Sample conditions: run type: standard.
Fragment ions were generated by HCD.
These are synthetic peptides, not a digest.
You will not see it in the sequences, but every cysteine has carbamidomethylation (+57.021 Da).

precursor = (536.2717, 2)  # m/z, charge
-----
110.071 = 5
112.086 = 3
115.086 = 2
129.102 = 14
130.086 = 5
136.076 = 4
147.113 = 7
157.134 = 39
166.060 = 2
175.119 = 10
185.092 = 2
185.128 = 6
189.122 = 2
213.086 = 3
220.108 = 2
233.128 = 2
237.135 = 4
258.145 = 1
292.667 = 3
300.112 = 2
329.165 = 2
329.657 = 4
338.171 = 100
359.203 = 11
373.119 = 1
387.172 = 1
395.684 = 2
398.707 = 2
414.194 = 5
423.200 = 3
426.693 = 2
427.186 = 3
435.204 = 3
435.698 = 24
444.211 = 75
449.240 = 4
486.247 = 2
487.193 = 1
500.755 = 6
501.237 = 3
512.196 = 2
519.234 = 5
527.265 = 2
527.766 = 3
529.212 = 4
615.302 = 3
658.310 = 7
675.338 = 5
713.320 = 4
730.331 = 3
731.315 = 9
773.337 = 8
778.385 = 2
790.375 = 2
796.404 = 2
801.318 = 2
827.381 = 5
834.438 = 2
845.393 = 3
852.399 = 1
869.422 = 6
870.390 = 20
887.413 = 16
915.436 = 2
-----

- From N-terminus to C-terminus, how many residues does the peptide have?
  Length: 9 residues.

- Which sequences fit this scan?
    AIPDCRPSR: 98%

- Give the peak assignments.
  338.171: y5^2+; 444.211: y7^2+; 157.134: a2; 435.698: y7-17^2+; 870.390: y7-17; 887.413: y7; 359.203: y3; 175.119: y1; 773.337: y6-17; 658.310: y5-17; 500.755: y8^2+; 185.128: b2; 675.338: y5; 414.194: internal CRP; 329.657: y5-17^2+; 213.086: internal PD; 435.204: y7-18^2+; 112.086: imm. R-17; 527.265: p-18^2+; 329.165: y5-18^2+; 395.684: y6^2+; 185.092: internal PS; 373.119: internal PDC; 387.172: y6-17^2+

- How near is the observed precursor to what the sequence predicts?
  The computed m/z is 536.2718; the error is therefore -0.2 ppm.

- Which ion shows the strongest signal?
  The signal at m/z 338.171 corresponds to y5^2+, namely the last 5 residues (CRPSR), charge 2+.

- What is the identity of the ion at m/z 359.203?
  Assignment for m/z 359.203: y3, i.e. the last 3 residues (PSR), charge 1+.